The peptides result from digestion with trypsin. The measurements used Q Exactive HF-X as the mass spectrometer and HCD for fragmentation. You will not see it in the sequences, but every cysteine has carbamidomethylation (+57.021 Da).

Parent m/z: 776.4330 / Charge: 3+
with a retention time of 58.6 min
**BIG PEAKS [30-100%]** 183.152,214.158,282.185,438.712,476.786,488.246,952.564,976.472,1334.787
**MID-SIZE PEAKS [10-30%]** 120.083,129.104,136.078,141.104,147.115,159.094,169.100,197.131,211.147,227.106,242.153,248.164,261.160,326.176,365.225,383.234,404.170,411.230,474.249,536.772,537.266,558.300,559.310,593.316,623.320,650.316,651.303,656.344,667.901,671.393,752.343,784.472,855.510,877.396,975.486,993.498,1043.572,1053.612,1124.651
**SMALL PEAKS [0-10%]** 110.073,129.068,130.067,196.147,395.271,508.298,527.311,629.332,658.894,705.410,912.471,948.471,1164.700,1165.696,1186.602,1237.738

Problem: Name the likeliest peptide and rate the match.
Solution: QIAAM[Oxidation]HPEVPLATPALLFYTK (0.99)

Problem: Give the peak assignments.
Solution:
110.07 → H immonium
120.08 → F immonium
129.10 → y1-H2O
136.08 → Y immonium
141.10 → internal-PA-CO
147.12 → y1
169.10 → internal-PA
183.15 → internal-PL-CO
197.13 → internal-VP
211.15 → internal-PL
214.16 → a2
227.11 → internal-PE
242.15 → b2
248.16 → y2
282.19 → internal-PLA
326.18 → internal-PEV
383.23 → internal-PLAT
395.27 → internal-PALL
411.23 → y3
438.71 → b8-H2O++
476.79 → y8++
488.25 → b9-H2O++
527.31 → y9++
536.77 → b10-H2O++
537.27 → b10-NH3++
558.30 → y4
593.32 → b11-H2O++
629.33 → b12-NH3++
650.32 → b6-H2O
651.30 → b6-NH3
658.89 → y12-H2O++
667.90 → y12++
671.39 → y5
705.41 → internal-PALLFY
784.47 → y6
855.51 → y7
877.40 → b8-NH3
952.56 → y8
975.49 → b9-H2O
976.47 → b9-NH3
993.50 → b9
1043.57 → y19++
1053.61 → y9
1124.65 → y10
1186.60 → b11-NH3
1237.74 → y11
1334.79 → y12

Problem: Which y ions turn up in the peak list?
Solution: y1, y2, y3, y4, y5, y6, y7, y8, y9, y10, y11, y12 and y19.